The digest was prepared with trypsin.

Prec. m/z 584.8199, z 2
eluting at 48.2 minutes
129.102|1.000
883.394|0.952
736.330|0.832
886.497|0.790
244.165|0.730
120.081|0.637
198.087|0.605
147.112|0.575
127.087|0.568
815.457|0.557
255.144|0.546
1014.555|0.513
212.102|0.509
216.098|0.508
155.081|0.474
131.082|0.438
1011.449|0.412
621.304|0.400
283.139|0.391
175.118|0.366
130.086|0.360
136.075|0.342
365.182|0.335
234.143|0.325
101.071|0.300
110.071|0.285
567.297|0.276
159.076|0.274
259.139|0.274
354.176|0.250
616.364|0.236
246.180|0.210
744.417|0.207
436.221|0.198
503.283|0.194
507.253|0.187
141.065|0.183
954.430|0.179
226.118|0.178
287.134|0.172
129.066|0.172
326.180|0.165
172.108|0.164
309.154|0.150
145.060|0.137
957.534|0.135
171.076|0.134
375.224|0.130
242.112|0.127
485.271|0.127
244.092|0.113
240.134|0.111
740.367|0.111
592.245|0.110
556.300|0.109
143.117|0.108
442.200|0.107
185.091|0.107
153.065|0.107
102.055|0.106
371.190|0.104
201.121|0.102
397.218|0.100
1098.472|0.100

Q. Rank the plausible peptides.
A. GPGAAAQIQEVK - 99%

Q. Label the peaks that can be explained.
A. 101.07 immonium Q, 102.06 immonium E, 127.09 a2, 129.10 y1-H2O, 130.09 y1-NH3, 147.11 y1, 155.08 b2, 212.10 b3, 226.12 internal PGA, 246.18 y2, 255.14 a4, 283.14 b4, 326.18 a5, 354.18 b5, 371.19 internal IQE, 375.22 y3, 485.27 y4-H2O, 503.28 y4, 616.36 y5, 744.42 y6, 815.46 y7, 886.50 y8, 957.53 y9, 1014.56 y10

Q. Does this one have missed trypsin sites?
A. None were missed.

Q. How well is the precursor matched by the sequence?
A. Compared with the calculated m/z (584.8197), the error amounts to +0.4 ppm.